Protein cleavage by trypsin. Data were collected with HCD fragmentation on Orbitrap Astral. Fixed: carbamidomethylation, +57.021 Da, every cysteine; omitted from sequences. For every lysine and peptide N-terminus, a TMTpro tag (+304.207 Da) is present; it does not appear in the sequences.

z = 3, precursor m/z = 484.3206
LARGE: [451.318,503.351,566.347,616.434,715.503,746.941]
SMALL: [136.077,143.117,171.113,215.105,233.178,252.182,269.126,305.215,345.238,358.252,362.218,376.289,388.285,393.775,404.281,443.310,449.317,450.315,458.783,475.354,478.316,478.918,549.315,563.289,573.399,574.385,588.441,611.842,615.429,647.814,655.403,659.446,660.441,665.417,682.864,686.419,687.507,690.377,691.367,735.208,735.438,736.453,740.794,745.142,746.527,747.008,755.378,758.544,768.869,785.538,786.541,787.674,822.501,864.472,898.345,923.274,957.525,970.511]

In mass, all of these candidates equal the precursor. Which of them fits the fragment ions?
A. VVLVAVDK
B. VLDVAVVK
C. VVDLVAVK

A, sequence VVLVAVDK.

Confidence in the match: 99%
Matched peaks: 451.318 -> y1, 566.347 -> y2, 665.417 -> y3, 736.453 -> y4, 404.281 -> b1, 503.351 -> b2, 616.434 -> b3, 715.503 -> b4, 786.541 -> b5, 549.315 -> y2-NH3, 376.289 -> a1, 475.354 -> a2, 588.441 -> a3, 687.507 -> a4, 758.544 -> a5, 478.316 -> precursor-H2O^3, 143.117 -> int(VA-CO), 171.113 -> int(VA), 215.105 -> int(VD), 305.215 -> whole tag